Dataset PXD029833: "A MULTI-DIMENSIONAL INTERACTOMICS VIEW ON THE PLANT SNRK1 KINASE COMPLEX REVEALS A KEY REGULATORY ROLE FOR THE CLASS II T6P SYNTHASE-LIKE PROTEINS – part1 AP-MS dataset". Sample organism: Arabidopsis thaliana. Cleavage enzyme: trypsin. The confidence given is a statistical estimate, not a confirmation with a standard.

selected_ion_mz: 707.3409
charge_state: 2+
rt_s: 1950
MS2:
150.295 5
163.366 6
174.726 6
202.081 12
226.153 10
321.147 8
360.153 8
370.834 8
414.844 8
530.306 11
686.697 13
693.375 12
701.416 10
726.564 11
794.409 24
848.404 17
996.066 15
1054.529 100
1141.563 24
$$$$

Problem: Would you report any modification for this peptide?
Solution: No modification to report.

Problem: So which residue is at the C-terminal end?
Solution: R (arginine).

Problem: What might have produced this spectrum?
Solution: SGGASPYTYQNLR
Certainty: very high

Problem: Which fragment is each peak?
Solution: 202.08: b3, 360.15: b5, 530.31: y4, 693.38: y5, 794.41: y6, 1054.53: y8, 1141.56: y9

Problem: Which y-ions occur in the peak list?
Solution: y4, y5, y6, y8 and y9.

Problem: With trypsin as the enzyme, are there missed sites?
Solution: Count: 0.